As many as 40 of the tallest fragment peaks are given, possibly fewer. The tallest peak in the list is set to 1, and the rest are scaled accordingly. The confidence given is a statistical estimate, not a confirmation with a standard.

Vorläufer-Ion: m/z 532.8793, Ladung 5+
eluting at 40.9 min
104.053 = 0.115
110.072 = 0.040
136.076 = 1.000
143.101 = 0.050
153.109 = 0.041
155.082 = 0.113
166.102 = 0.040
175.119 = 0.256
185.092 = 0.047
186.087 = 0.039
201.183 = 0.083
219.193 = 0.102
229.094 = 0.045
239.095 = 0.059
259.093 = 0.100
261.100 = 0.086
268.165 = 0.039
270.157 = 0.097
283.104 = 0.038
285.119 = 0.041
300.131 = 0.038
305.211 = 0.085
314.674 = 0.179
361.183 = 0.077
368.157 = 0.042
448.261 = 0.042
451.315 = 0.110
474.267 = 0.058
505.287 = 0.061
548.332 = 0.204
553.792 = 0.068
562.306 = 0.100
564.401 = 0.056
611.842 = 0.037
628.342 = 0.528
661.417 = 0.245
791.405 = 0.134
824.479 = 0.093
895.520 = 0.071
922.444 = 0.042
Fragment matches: 175.119 -> y1+ +R, 361.183 -> y3+ +AD, 474.267 -> y4+ +I, 628.342 -> y6+ +PG, 314.674 -> y6++, 791.405 -> y7+ +Y, 922.444 -> y8+ +M, 548.332 -> b2+ +K(+304.21)D, 661.417 -> b3+ +L, 824.479 -> b4+ +Y, 895.520 -> b5+ +A, 448.261 -> b5++, 505.287 -> b6++ +N, 562.306 -> b7++ +N, 611.842 -> b8++ +V, 553.792 -> b7-NH3++, 155.082 -> internal PG, 186.087 -> internal AN, 229.094 -> internal NN, 268.165 -> internal PGI, 300.131 -> internal ANN, 104.053 -> M immonium, 136.076 -> Y immonium, 305.211 -> intact tag
Leading candidate: K(+304.21)DLYANNVLSGGTTMYPGIADR [probable]; alternatively (+304.21)-KDLYANNVLSGGTTMYPGIADR [outside chance]
The doubt is over which residue is modified.
Modified residues: an iTRAQ 8-plex tag on K1; Molecular formula: C109[13C]7H186N31[15N]O37S; Theoretical neutral mass: 2659.3583 Da; Share of listed intensity explained: 78%; Bond coverage: 13 of 21; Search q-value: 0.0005

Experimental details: The digest was prepared with trypsin. The measurements were made on Q Exactive.